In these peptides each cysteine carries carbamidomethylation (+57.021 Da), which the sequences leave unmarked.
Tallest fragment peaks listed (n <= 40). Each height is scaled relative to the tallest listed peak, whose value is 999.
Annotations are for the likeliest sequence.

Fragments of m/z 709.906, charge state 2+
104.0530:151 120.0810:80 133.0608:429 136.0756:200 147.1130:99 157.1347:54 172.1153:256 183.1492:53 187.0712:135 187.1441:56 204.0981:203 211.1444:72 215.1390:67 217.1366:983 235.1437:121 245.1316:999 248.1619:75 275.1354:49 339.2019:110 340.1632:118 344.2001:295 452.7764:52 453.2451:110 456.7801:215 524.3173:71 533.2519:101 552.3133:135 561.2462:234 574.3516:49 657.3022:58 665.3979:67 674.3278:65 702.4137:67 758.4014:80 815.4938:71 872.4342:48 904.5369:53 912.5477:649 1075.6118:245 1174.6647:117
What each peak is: 104.05 (M immonium), 136.08 (Y immonium), 147.11 (y1), 183.15 (int(PL-CO)), 187.14 (int(IT-CO)), 211.14 (int(PL)), 215.14 (int(IT)), 217.14 (a2), 245.13 (b2), 248.16 (y2), 339.20 (int(PLQ)), 344.20 (b3), 453.25 (int(PLQN)), 456.78 (y8(2+)), 552.31 (int(PLQNV)), 574.35 (y5), 665.40 (int(PLQNVI)), 702.41 (y6), 815.49 (y7), 912.55 (y8), 1075.61 (y9), 1174.66 (y10)
Interpretation: MIVYPLQNVITK (almost certain, 99%)
PTMs: none
Elemental formula: C66H111N15O17S
Calculated mass: 1417.8003 Da
Cleavages seen: 8 of 11
Observed mass: 1417.797 Da
Termini: one end was not made by the enzyme
Order taken from the database: M1-I2, N8-I10

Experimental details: Protease used: trypsin. Instrument: Q Exactive HF; fragmentation: HCD.